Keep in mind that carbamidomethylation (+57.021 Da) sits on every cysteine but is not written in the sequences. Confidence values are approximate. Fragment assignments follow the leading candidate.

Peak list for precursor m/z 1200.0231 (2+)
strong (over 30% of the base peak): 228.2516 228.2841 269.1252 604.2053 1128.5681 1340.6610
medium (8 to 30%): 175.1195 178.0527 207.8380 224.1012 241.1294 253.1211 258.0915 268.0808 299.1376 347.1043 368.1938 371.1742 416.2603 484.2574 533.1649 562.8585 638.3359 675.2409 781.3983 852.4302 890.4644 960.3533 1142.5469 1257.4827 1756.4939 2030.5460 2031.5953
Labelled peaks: 269.1252 (internal-GNP), 604.2053 (b(6)), 1257.4827 (b(13)), 675.2409 (b(7)), 371.1742 (internal-PCL), 533.1649 (b(5)), 960.3533 (b(10)), 347.1043 (b(3)), 1142.5469 (y(10)), 253.1211 (y(2)), 484.2574 (internal-PCLL)
Candidate: DACDAAANGNPEAPCLLATAYYA [90%]
Calculated monoisotopic mass: 2398.0206 Da; Cleavages seen: 7 of 22; Precursor neutral mass: 2398.032 Da; Stretches of unproven order: D1-C3, D4-A5, N8-N10, P11-A13, P14-Y21, Y22-A23

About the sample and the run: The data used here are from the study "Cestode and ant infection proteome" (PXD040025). The sample was sourced from Temnothorax nylanderi. Digestion was done with trypsin. These are HCD spectra acquired on Q Exactive HF.